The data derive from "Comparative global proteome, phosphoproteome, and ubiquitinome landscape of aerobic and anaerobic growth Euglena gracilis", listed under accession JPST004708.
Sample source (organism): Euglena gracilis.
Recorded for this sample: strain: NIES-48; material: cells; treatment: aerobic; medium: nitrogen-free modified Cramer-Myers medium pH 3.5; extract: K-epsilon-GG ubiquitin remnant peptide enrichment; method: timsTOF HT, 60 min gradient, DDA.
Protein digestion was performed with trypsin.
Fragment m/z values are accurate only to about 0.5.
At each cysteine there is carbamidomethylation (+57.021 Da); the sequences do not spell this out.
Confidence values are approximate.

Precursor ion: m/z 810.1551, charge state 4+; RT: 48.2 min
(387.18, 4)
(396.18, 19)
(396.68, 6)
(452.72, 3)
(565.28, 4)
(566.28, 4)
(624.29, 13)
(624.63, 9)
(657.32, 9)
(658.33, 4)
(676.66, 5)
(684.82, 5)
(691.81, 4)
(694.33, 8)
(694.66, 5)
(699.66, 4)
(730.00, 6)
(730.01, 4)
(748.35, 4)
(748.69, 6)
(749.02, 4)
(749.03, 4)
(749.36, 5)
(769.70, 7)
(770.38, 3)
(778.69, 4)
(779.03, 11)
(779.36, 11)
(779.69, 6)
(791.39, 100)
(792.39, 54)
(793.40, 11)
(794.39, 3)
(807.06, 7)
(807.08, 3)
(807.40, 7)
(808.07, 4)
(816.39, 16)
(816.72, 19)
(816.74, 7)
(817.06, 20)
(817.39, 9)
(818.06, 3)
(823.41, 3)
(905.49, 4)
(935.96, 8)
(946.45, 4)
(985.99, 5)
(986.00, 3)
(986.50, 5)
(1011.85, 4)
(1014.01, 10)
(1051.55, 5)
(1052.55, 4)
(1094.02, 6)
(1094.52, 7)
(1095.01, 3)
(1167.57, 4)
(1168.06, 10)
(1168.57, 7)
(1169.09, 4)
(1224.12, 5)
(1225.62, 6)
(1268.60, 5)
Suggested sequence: YREAELIHGRWAM[Oxidation]LGAVGCFLPEYLNR (strong, 90%)
Formula: C146H221N41O39S2
Matched intensity: 52%
Bond coverage: 10 of 26
Matched peaks:
396.18: y6++
565.28: y4+
624.29: b16+++
657.32: b17+++
694.33: y5+
748.35: y13++
779.03: b20+++
791.39: y6+
792.39: y6+ isotope
816.72: b21+++
935.96: b16++
1014.01: b18++
1094.02: b19++
1168.06: b20++
1224.12: b21++
1225.62: b10+
1268.60: y10+